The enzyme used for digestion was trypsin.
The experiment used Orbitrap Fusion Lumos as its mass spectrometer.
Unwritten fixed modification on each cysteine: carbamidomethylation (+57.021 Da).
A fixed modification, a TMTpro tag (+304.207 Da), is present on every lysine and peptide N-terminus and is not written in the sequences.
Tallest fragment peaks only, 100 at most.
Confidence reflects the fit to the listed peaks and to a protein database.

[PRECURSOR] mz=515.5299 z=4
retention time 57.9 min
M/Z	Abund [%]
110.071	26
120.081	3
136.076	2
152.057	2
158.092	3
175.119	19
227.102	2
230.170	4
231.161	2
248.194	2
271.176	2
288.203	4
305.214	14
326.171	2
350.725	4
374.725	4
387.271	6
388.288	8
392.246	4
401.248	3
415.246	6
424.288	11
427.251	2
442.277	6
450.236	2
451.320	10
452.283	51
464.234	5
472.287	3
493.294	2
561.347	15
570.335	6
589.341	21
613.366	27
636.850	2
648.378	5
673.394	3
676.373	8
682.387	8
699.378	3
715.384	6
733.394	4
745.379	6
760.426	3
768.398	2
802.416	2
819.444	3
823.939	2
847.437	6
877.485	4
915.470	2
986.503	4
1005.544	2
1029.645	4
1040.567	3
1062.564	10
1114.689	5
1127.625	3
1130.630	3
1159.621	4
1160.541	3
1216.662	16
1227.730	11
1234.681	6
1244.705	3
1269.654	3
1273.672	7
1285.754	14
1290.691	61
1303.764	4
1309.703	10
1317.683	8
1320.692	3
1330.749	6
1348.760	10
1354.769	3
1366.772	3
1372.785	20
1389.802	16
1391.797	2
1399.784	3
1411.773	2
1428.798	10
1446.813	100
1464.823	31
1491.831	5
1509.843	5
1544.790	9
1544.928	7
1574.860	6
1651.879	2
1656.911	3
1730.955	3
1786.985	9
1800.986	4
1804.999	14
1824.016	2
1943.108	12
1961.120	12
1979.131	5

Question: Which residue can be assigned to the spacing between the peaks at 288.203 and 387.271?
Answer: Difference 99.068, in line with valine (V) (residue mass 99.068).

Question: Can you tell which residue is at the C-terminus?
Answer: R = arginine.

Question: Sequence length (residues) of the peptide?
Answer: Number of residues: 12.

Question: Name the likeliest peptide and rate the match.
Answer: FHSGNKS[Phospho]PEVLR
P(correct): 0.99

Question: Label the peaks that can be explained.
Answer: [(110.071, "imm H"), (120.081, "imm F"), (158.092, "y1-NH3"), (175.119, "y1"), (271.176, "y2-NH3"), (288.203, "y2"), (305.214, "intact tag"), (326.171, "PEV internal"), (387.271, "y3"), (424.288, "a1"), (427.251, "b6 3+"), (452.283, "b1"), (561.347, "a2"), (589.341, "b2"), (613.366, "y5"), (648.378, "a3"), (676.373, "b3"), (682.387, "y6-H3PO4"), (715.384, "b4-H2O"), (733.394, "b4"), (819.444, "a5"), (847.437, "b5"), (1114.689, "y7-H3PO4"), (1285.754, "y9-H3PO4"), (1348.760, "b7-H3PO4"), (1372.785, "y10-H3PO4"), (1509.843, "y11-H3PO4"), (1574.860, "b9-H3PO4")]

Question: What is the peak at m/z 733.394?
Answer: Identity of m/z 733.394: b4 - the first 4 residues (FHSG), charge 1+.

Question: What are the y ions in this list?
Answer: y1, y2, y3 and y5.

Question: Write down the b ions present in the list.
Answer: b1, b2, b3, b4, b5 and b6.